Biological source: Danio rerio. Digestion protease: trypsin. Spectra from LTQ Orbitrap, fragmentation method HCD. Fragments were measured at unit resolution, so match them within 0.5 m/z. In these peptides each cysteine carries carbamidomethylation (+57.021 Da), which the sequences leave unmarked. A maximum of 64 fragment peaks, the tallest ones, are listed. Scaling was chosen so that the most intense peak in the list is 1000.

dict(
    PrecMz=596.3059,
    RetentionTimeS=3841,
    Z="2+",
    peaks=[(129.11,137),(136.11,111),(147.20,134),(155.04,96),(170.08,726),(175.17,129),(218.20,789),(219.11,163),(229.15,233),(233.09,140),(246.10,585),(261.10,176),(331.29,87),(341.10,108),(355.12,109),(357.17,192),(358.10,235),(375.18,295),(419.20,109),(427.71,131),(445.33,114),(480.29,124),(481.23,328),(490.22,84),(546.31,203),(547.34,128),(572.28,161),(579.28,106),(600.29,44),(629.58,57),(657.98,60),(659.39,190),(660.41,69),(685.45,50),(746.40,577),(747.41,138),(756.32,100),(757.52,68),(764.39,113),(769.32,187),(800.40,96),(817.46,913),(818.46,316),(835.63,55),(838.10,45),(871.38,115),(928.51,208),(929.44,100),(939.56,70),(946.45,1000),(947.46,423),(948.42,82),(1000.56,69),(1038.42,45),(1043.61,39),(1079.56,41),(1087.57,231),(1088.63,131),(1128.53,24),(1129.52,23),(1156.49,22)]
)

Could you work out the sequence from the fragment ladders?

Given a precursor m/z of 596.3059 and a charge of 2+, the neutral mass equals 1190.597 Da.

y series | from C-terminus | start H2O + H+ (19.018):
y1 147.20: +128.18 = K/Q
y2 218.20: +71.00 = A
y3 331.29: +113.09 = L/I
y4 445.33: +114.04 = N
y5 546.31: +100.98 = T
y6 659.39: +113.08 = L/I
y7 746.40: +87.01 = S
y8 817.46: +71.06 = A
y9 946.45: +128.99 = E
Gap from the last y ion to MH+: 245.15 = maybe M + N; order not shown

b series | from N-terminus | start H+ (1.007):
b2 246.10: +245.09 = maybe M + N; order not shown
b3 375.18: +129.08 = E

These singly charged ions give only part of the sequence: <gap 245.09>EASLTNLA(K/Q). Any L could be I.

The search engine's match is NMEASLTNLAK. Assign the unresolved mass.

- NM: calculated 245.083, observed 245.09
The whole peptide comes to 1190.597 Da, against 1190.597 measured.

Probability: 99%
Peaks accounted for: y1-H2O at 129.11, y1 at 147.20, y2 at 218.20, b2-NH3 at 229.15, b2 at 246.10, y3 at 331.29, b3-H2O at 357.17, b3-NH3 at 358.10, b3 at 375.18, y4 at 445.33, y5 at 546.31, y6 at 659.39, y6 isotope at 660.41, y7 at 746.40, y8 at 817.46, y8 isotope at 818.46, y9-H2O at 928.51, y9-H2O isotope at 929.44, y9 at 946.45, y9 isotope at 947.46